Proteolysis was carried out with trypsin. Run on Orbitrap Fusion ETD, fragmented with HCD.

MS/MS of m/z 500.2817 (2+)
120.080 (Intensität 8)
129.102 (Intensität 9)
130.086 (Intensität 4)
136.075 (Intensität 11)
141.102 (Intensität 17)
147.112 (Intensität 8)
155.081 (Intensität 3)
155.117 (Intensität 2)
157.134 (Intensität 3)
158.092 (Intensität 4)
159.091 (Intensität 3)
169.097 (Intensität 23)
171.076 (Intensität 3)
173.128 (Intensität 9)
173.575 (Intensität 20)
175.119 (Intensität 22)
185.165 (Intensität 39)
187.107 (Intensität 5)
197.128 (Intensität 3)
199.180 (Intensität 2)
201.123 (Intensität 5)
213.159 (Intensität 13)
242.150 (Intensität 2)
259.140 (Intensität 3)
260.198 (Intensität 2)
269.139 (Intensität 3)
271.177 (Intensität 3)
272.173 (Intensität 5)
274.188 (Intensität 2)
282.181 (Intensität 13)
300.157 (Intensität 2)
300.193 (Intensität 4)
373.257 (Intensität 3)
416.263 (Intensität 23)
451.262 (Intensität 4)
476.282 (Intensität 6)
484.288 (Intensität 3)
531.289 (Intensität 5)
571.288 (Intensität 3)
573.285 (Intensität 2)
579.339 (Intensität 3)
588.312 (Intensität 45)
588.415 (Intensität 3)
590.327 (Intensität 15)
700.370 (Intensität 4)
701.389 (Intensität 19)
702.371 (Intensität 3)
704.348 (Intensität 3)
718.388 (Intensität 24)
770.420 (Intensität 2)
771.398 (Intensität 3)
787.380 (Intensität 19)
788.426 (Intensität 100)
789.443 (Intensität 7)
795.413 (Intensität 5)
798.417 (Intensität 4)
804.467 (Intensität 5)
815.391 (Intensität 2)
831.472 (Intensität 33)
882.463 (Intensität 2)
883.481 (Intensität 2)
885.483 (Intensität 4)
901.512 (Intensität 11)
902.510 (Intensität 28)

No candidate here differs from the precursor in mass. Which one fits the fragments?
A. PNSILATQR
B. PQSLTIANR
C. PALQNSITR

PALQNSITR, choice C.

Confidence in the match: 0.99
Explained peaks: a2 (141.10) | y1-NH3 (158.09) | b2 (169.10) | y1 (175.12) | y2-NH3 (259.14) | b3 (282.18) | y4 (476.28) | y5 (590.33) | y6-H2O (700.37) | y6 (718.39) | y7 (831.47) | y8-NH3 (885.48) | y8 (902.51)